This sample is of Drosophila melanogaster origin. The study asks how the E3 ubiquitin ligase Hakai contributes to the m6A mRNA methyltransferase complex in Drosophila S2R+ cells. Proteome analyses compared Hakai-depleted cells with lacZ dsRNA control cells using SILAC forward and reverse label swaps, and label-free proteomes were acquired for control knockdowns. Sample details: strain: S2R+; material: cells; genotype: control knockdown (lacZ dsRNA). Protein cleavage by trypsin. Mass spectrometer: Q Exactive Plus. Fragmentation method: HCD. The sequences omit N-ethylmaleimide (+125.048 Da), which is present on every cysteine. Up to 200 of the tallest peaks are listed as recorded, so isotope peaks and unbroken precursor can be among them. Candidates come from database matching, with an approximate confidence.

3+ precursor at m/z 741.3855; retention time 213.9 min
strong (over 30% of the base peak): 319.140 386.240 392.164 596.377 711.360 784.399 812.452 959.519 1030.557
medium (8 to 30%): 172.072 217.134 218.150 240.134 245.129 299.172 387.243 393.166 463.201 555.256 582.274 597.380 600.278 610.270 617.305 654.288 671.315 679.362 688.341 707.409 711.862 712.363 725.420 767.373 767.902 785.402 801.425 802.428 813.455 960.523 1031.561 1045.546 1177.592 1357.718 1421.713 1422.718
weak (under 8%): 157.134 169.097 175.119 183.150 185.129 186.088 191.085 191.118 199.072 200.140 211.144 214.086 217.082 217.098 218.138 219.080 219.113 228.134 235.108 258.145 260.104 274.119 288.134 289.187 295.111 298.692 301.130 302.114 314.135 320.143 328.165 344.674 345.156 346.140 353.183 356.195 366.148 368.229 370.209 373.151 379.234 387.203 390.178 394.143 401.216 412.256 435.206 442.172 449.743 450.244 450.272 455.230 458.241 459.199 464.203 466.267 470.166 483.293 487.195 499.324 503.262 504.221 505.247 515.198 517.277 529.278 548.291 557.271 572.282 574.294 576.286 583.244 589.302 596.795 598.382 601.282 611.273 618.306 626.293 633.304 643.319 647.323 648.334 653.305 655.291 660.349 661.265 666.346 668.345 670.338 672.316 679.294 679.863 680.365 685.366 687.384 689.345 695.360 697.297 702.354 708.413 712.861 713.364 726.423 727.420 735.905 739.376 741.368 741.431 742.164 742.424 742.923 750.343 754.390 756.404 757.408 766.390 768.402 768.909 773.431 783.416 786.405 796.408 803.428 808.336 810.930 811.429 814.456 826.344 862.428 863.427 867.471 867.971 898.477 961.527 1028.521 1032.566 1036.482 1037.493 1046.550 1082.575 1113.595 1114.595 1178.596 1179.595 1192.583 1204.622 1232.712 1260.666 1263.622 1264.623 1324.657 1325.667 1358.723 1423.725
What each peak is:
m/z 218.150: y2
m/z 289.187: y3
m/z 386.240: y4
m/z 499.324: y5
m/z 596.377: y6
m/z 298.692: y6++
m/z 725.420: y7
m/z 812.452: y8
m/z 959.519: y9
m/z 1030.557: y10
m/z 1177.592: y11
m/z 589.302: y11++
m/z 1324.657: y12
m/z 1421.713: y13
m/z 711.360: y13++
m/z 767.902: y14++
m/z 172.072: b2
m/z 319.140: b3
m/z 390.178: b4
m/z 504.221: b5
m/z 617.305: b6
m/z 688.341: b7
m/z 801.425: b8
m/z 898.477: b9
m/z 1045.546: b10
m/z 1192.583: b11
m/z 1263.622: b12
m/z 200.140: y2-H2O
m/z 368.229: y4-H2O
m/z 707.409: y7-H2O
m/z 1113.595: y11-CH4SO
m/z 1260.666: y12-CH4SO
m/z 1357.718: y13-CH4SO
m/z 679.362: y13-CH4SO++
m/z 702.354: y13-H2O++
m/z 735.905: y14-CH4SO++
m/z 301.130: b3-H2O
m/z 302.114: b3-NH3
m/z 373.151: b4-NH3
m/z 487.195: b5-NH3
m/z 600.278: b6-NH3
m/z 670.338: b7-H2O
m/z 671.315: b7-NH3
m/z 783.416: b8-H2O
m/z 784.399: b8-NH3
m/z 1028.521: b10-NH3
m/z 660.349: a7
m/z 773.431: a8
m/z 157.134: int LA-CO
m/z 169.097: int PA
m/z 183.150: int LP-CO
m/z 185.129: int LA
m/z 186.088: int AN
m/z 191.085: int M(ox)A-CO
m/z 191.118: int FA-CO
m/z 199.072: int SE-H2O
m/z 211.144: int LP
m/z 217.082: int SE
m/z 217.098: int FS-H2O
m/z 217.134: int PF-CO
m/z 219.080: int M(ox)A
m/z 219.113: int FA
m/z 228.134: int NL
m/z 235.108: int FS
m/z 240.134: int PAA
m/z 245.129: int PF
m/z 295.111: int FM(ox)
m/z 299.172: int ANL
m/z 314.135: int SEP
m/z 366.148: int FM(ox)A
m/z 370.209: int ANLA
m/z 379.234: int PLPA
m/z 392.164: int PFM(ox)
m/z 412.256: int NLAL
m/z 450.272: int PLPAA
m/z 463.201: int PFM(ox)A
m/z 505.247: int LPFM(ox)
m/z 610.270: int PFM(ox)AF
m/z 697.297: int PFM(ox)AFS
m/z 218.138: int PF-CO isotope
m/z 320.143: b3 isotope
m/z 387.243: y4 isotope
m/z 393.166: int PFM(ox) isotope
m/z 464.203: int PFM(ox)A isotope
m/z 597.380: y6 isotope
m/z 598.382: y6 2nd isotope
m/z 601.282: b6-NH3 isotope
m/z 611.273: int PFM(ox)AF isotope
m/z 618.306: b6 isotope
m/z 672.316: b7-NH3 isotope
m/z 679.863: y13-CH4SO++ isotope
m/z 680.365: y13-CH4SO++ 2nd isotope
m/z 689.345: b7 isotope
m/z 708.413: y7-H2O isotope
m/z 711.862: y13++ isotope
m/z 712.363: y13++ 2nd isotope
m/z 712.861: y13++ 3rd isotope
m/z 726.423: y7 isotope
m/z 727.420: y7 2nd isotope
m/z 768.402: y14++ isotope
m/z 768.909: y14++ 2nd isotope
m/z 785.402: b8-NH3 isotope
m/z 786.405: b8-NH3 2nd isotope
m/z 802.428: b8 isotope
m/z 803.428: b8 2nd isotope
m/z 813.455: y8 isotope
m/z 814.456: y8 2nd isotope
m/z 960.523: y9 isotope
m/z 961.527: y9 2nd isotope
m/z 1031.561: y10 isotope
m/z 1032.566: y10 2nd isotope
m/z 1046.550: b10 isotope
m/z 1114.595: y11-CH4SO isotope
m/z 1178.596: y11 isotope
m/z 1179.595: y11 2nd isotope
m/z 1264.623: b12 isotope
m/z 1325.667: y12 isotope
m/z 1358.723: y13-CH4SO isotope
m/z 1422.718: y13 isotope
m/z 1423.725: y13 2nd isotope
Proposed sequence: NGFANLALPFM(ox)AFSEPLPAAK
Reliability: confident
Elemental formula: C104H156N24O28S | Precursor mass error: +4.7 ppm | Bonds covered: 18 of 20 | Residues whose order the peaks leave open: N1-G2, A20-K21